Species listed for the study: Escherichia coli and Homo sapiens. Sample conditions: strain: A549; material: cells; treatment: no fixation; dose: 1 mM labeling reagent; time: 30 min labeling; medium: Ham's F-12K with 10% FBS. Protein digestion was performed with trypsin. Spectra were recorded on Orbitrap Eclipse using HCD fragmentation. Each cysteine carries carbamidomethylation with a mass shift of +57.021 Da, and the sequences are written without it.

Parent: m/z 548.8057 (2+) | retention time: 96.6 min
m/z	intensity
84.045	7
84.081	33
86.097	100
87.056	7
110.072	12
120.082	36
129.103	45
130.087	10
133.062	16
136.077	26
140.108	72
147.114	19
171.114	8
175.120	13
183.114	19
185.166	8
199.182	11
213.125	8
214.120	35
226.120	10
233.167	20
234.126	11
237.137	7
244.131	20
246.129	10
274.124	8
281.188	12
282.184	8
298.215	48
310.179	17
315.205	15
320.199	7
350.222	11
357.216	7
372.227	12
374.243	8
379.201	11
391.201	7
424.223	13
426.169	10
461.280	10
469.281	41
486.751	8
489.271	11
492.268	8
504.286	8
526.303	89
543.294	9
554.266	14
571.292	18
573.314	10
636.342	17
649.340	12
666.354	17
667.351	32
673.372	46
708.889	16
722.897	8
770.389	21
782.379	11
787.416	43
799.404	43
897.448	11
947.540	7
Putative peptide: LK[+56.0262]YFDKLN
Reliability: fairly high, 90%
Calculated monoisotopic mass: 1095.5964 Da
Precursor mass error: +0.4 ppm
Intensity explained: 35%
Backbone bonds with an ion: 6 of 7
Source protein: Peroxiredoxin-4 (PRDX4, Q13162)
Species: Homo sapiens
Neutral mass: 1095.597 Da
Stretches of unproven order: K6-L7
Peaks accounted for:
133.062 → y1
374.243 → y3
489.271 → y4
636.342 → y5
799.404 → y6
492.268 → y7 2+
298.215 → b2
461.280 → b3
357.216 → y3-NH3
782.379 → y6-NH3
391.201 → y6-H2O 2+
281.188 → b2-NH3
947.540 → b7-NH3
426.169 → int. YFD
504.286 → int. FDKL
554.266 → int. YFDK
84.081 → imm K-NH3
86.097 → imm L/I
87.056 → imm N
120.082 → imm F
136.077 → imm Y